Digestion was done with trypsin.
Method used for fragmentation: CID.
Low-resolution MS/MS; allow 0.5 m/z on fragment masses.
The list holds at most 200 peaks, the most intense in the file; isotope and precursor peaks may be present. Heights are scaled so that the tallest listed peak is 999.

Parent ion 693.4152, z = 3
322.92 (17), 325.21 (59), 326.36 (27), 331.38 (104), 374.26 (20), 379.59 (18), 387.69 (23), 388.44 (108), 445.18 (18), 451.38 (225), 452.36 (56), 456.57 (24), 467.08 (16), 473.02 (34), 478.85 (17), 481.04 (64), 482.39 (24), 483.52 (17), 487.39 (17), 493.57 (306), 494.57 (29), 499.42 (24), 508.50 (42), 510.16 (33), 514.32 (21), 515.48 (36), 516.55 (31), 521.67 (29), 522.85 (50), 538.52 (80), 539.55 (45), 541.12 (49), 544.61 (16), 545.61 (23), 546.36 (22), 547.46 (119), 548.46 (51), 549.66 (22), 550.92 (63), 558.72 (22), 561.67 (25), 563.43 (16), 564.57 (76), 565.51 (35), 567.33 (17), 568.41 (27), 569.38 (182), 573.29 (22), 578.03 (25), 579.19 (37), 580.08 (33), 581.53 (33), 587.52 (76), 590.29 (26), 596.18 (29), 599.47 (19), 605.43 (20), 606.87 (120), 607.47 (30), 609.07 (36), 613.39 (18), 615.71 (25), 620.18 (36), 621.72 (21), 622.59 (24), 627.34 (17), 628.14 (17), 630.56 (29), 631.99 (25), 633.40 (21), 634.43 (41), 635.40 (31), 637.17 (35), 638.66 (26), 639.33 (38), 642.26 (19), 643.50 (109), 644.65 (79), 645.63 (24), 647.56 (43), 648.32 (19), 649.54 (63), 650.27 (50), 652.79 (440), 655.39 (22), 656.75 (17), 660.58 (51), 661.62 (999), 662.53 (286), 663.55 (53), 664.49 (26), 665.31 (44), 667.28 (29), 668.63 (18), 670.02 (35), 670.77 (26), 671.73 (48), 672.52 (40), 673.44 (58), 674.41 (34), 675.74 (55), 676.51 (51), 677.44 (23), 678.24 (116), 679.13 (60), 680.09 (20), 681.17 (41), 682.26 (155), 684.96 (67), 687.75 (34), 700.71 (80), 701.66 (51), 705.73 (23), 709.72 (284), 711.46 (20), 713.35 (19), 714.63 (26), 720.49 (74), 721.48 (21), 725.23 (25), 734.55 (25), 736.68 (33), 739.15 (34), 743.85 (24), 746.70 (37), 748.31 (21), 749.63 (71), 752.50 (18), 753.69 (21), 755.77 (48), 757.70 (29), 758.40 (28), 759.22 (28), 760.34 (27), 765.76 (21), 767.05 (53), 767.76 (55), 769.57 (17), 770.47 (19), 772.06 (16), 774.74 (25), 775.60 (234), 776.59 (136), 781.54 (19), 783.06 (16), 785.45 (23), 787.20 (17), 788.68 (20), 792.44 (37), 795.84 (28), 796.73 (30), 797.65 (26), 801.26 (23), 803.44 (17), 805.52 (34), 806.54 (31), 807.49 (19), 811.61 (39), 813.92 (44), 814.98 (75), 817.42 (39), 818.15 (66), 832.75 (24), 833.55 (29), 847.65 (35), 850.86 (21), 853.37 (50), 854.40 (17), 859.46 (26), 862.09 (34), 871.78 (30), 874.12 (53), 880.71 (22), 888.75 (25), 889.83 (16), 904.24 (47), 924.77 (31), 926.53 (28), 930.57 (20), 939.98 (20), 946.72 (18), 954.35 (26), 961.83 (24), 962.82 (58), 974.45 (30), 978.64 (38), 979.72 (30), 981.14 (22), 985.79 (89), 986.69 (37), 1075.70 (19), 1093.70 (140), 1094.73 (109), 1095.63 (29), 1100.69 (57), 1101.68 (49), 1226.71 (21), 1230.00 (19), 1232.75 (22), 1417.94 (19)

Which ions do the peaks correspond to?
- y_1, 451.38
- y_2, 564.57
- y_3, 661.62
- y_3 2+, 331.38
- y_4, 775.60
- y_4 2+, 388.44
- y_5, 888.75
- y_6, 985.79
- y_6 2+, 493.57
- y_10 3+, 569.38
- y_11 3+, 606.87
- b_5, 546.36
- b_6, 978.64
- b_7, 1093.70
- b_9 2+, 652.79
- b_10 2+, 709.72
- b_7-H2O 2+, 538.52
- b_10-H2O 2+, 700.71
- b_7 2+ or y_2-NH3, 547.46
- b_9-H2O 2+ or y_3-H2O, 643.50
- y_1 isotope, 452.36
- y_2 isotope, 565.51
- y_3 isotope, 662.53
- y_4 isotope, 776.59
- y_5 isotope, 889.83
- b_6 isotope, 979.72
- y_6 isotope, 986.69
- b_7 isotope, 1094.73

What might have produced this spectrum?
MEIATK[+304.2071]DPLNPIK[+304.2071] [0.99]

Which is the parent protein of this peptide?
Inorganic pyrophosphatase (PPA1, Q15181), residues 58 to 70.

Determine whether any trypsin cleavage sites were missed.
It contains 1, located after K6.

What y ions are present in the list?
y1, y2, y3, y4, y5, y6, y10 and y11.